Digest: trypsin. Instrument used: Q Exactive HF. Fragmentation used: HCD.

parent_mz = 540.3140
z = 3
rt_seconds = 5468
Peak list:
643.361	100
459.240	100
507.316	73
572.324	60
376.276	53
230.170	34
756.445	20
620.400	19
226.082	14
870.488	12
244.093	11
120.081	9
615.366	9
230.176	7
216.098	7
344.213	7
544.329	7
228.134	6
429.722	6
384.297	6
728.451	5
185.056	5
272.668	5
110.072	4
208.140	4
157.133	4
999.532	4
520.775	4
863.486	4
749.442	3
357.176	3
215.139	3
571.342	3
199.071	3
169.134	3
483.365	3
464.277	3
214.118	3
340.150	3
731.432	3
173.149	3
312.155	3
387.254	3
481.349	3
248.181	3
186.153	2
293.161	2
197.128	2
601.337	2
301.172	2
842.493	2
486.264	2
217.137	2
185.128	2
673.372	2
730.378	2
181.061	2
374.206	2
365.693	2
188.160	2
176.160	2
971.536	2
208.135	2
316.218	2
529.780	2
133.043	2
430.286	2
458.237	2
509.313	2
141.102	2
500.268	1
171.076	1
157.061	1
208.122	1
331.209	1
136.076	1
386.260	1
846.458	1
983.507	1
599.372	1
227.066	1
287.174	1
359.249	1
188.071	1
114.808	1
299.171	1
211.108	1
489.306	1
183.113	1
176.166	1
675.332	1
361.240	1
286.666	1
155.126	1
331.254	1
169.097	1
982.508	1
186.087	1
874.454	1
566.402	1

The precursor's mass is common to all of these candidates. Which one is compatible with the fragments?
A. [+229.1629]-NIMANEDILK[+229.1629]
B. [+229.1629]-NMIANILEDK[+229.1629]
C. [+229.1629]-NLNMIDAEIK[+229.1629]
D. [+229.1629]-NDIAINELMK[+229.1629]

Answer: D
Number of matched b and y ions: 2 for A, 2 for B, 3 for C and 12 for D.

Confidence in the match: high
Peaks accounted for:
- 376.276: y(1)
- 507.316: y(2)
- 620.400: y(3)
- 749.442: y(4)
- 863.486: y(5)
- 344.213: b(1)
- 459.240: b(2)
- 572.324: b(3)
- 643.361: b(4)
- 756.445: b(5)
- 870.488: b(6)
- 999.532: b(7)
- 359.249: y(1)-17
- 489.306: y(2)-18
- 731.432: y(4)-18
- 846.458: y(5)-17
- 982.508: b(7)-17
- 316.218: a(1)
- 544.329: a(3)
- 615.366: a(4)
- 728.451: a(5)
- 842.493: a(6)
- 971.536: a(7)
- 157.133: IA-28 internal
- 185.128: IA internal
- 216.098: NE-28 internal
- 226.082: NE-18 internal
- 228.134: IN internal
- 244.093: NE internal
- 299.171: AIN internal
- 357.176: INE internal
- 230.170: tag ion
- 983.507: b(7)-17 M+1